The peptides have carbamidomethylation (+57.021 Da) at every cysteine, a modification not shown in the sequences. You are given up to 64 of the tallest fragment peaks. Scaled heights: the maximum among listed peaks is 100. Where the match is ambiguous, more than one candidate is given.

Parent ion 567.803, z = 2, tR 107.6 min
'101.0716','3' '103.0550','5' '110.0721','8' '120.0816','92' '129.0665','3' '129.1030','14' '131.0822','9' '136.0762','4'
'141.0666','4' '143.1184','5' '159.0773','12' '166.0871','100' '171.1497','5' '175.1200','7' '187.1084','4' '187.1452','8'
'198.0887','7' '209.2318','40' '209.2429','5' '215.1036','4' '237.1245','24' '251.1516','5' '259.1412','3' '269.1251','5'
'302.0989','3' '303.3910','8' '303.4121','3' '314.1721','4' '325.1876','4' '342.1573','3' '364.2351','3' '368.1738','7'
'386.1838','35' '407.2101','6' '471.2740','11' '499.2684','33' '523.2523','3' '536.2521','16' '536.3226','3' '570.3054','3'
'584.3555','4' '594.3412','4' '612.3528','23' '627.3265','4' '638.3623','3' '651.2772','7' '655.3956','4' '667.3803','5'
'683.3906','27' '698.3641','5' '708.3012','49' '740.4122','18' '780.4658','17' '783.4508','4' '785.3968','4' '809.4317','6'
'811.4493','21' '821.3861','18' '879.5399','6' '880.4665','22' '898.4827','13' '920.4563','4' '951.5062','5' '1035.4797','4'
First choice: FTHILAGASAF [99%]
Molecular formula: C54H79N13O14 | Cleavages seen: 8 of 10 | From protein: LD07532p (wal, Q7KLW5) | Position in protein: 114-124 | Organism: Drosophila melanogaster | Specificity: one end was not made by the enzyme | Order taken from the database: F1-H3
Explained peaks:
101.0716	int. AG-CO
110.0721	imm. H
120.0816	imm. F
129.0665	int. AG
131.0822	int. AS-CO
141.0666	int. AS-H2O
159.0773	int. AS
166.0871	y1+
237.1245	y2+
251.1516	int. HI
364.2351	int. HIL
368.1738	b3-H2O+
386.1838	b3+
471.2740	a4+
499.2684	b4+
523.2523	y6+
584.3555	a5+
594.3412	b5-H2O+
612.3528	b5+
655.3956	a6+
683.3906	b6+
740.4122	b7+
783.4508	a8+
811.4493	b8+
880.4665	b9-H2O+
898.4827	b9+
951.5062	b10-H2O+

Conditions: The sample was taken from Drosophila melanogaster. Digested with trypsin. Tandem mass spectra were obtained by HCD.